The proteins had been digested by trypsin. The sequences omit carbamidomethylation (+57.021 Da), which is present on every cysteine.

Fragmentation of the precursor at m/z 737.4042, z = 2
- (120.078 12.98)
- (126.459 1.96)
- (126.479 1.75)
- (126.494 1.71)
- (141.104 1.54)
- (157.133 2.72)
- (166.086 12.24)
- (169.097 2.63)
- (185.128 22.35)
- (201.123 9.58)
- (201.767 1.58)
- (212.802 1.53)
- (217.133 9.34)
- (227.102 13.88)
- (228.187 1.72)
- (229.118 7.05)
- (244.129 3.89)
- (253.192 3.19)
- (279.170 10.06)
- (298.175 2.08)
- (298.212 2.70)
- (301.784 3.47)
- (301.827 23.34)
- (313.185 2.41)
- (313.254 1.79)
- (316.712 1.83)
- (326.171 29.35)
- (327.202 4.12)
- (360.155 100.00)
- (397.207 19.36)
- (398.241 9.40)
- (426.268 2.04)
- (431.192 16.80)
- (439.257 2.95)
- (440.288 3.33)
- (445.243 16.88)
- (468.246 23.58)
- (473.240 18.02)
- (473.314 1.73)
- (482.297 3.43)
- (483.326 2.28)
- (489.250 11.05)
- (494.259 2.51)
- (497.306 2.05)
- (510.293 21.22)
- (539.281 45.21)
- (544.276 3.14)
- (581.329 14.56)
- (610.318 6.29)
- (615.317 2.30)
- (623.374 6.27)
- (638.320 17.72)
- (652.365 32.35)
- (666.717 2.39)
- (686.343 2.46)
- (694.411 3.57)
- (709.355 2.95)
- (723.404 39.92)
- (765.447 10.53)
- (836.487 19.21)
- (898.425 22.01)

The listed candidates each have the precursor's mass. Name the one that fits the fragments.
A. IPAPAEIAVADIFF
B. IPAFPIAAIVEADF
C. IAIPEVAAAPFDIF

It's C: IAIPEVAAAPFDIF.

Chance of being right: 99%
What each peak is:
185.128,b2
836.487,b9
638.320,y5
120.078,Imm-F
166.086,y1
765.447,b8
279.170,y2
623.374,b6
694.411,b7
709.355,y6
157.133,a2
298.212,b3